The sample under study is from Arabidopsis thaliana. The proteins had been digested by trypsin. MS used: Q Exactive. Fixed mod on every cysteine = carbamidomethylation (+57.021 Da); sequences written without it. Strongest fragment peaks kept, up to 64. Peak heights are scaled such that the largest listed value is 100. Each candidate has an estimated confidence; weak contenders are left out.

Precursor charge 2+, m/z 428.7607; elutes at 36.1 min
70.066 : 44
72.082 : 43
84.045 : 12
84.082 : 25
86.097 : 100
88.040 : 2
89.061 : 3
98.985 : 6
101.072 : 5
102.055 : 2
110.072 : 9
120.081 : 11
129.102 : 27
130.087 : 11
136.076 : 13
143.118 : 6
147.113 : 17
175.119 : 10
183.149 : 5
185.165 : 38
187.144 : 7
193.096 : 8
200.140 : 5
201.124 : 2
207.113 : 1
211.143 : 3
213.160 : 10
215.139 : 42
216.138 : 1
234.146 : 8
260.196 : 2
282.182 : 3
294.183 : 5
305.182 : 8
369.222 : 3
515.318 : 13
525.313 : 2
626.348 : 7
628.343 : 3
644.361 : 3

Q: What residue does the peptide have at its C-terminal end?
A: K (lysine).

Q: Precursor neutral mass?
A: 855.507 Da, from (m/z − 1.00728) × 2.

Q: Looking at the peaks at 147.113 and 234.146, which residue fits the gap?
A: Difference 87.033, in line with serine (S) (residue mass 87.032).

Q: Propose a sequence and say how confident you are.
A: LVEPLASK
Posterior probability: 99%

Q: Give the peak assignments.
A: 147.113 y1; 234.146 y2; 305.182 y3; 515.318 y5; 644.361 y6; 213.160 b2; 129.102 y1-H2O; 130.087 y1-NH3; 201.124 y4-NH3²⁺; 626.348 y6-H2O; 185.165 a2; 183.149 int(PL-CO); 211.143 int(PL); 282.182 int(PLA); 70.066 P immonium; 72.082 V immonium; 84.045 E-H2O immonium; 84.082 K-NH3 immonium; 86.097 L/I immonium; 102.055 E immonium

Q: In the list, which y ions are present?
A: y1, y2, y3, y5 and y6.

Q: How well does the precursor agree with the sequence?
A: That is an error of +0.3 ppm, since the calculated m/z is 428.7606.

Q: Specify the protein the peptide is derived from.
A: Purple acid phosphatase 22 (PAP22, Q8S340), residues 192 to 199 (not unique: other genes encoding it, 3).